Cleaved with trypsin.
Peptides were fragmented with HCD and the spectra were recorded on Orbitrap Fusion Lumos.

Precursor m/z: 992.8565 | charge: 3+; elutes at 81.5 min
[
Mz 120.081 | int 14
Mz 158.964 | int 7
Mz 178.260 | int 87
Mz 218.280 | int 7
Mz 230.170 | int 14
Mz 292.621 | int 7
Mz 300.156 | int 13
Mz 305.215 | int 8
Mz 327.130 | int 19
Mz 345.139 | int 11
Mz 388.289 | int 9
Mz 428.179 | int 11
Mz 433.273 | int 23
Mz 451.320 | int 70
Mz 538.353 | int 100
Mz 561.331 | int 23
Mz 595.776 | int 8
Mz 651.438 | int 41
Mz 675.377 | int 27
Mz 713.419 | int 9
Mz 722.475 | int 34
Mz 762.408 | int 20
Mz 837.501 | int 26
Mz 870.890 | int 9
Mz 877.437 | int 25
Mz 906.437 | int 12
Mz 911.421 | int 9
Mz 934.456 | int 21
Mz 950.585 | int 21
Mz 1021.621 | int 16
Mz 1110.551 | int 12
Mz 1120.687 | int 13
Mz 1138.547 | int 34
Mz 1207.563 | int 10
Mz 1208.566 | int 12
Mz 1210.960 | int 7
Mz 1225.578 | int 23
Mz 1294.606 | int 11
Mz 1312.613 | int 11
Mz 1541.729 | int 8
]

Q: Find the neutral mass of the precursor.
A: 2975.548 Da, calculated as (m/z − 1.00728) × 3.

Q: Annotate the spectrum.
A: 451.32 = y(1), 538.35 = y(2), 651.44 = y(3), 722.48 = y(4), 837.50 = y(5), 950.59 = y(6), 1021.62 = y(7), 1120.69 = y(8), 433.27 = b(1), 561.33 = b(2), 675.38 = b(3), 762.41 = b(4), 877.44 = b(5), 934.46 = b(6), 1138.55 = b(8), 1225.58 = b(9), 1312.61 = b(10), 1541.73 = b(12), 1207.56 = b(9)-H2O, 1294.61 = b(10)-H2O, 1110.55 = a(8), 300.16 = int(ALD), 327.13 = int(TQD-H2O), 345.14 = int(TQD), 120.08 = imm F, 305.22 = intact tag, 1208.57 = b(9)-H2O M+1

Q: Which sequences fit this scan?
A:
1. [+304.2071]-QQNSN[+0.9840]GGFSSTQDTVVALDALSK[+304.2071] - 99%

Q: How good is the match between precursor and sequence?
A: The mass error is +4.8 ppm, as the calculated m/z is 992.8517.

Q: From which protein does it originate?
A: Murinoglobulin-1 (Mug1, P28665), residues 1243 to 1265; number of other genes with the same peptide: 2.